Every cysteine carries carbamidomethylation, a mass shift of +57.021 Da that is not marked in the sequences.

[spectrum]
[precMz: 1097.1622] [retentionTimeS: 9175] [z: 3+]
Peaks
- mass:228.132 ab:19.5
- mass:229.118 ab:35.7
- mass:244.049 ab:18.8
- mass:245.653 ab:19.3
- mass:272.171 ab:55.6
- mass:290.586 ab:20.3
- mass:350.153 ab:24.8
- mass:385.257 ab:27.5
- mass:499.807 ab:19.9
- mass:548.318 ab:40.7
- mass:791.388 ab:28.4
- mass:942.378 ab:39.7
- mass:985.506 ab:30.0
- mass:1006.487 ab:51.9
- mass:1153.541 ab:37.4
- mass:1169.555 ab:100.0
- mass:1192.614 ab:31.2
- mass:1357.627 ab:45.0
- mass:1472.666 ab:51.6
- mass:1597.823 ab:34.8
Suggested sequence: SLIDM[Oxidation]YSDVLDELSGYDSTYNTQDYLPR
Reliability: 0.90
Other contenders: none
Modified residues: oxidation on M5 | Molecular formula: C143H213N33O54S | Error: -0.3 ppm | Intensity explained: 61% | Protein match: Dynamin-like GTPase OPA1, mitochondrial (MEDL_40727, A0A8S3TBF0) | Protein positions: 15-42 | Neutral mass: 3288.465 Da
Matched peaks:
m/z 272.171: y2
m/z 385.257: y3
m/z 548.318: y4
m/z 1006.487: y8
m/z 1169.555: y9
m/z 1357.627: y11
m/z 1472.666: y12
m/z 1153.541: b10
m/z 229.118: ID internal

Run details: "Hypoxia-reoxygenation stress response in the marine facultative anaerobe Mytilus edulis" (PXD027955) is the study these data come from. Biological source: Mytilus edulis. The study tests how isolated mitochondria of the blue mussel respond to acute hypoxia-reoxygenation stress (10 min anoxia then 15 min reoxygenation) compared with normoxic controls. Enriched mitochondrial phosphoproteins were analysed by label-free LC-MS/MS in five biological replicates per condition. The digesting enzyme was trypsin. Tandem mass spectra were obtained on Q Exactive.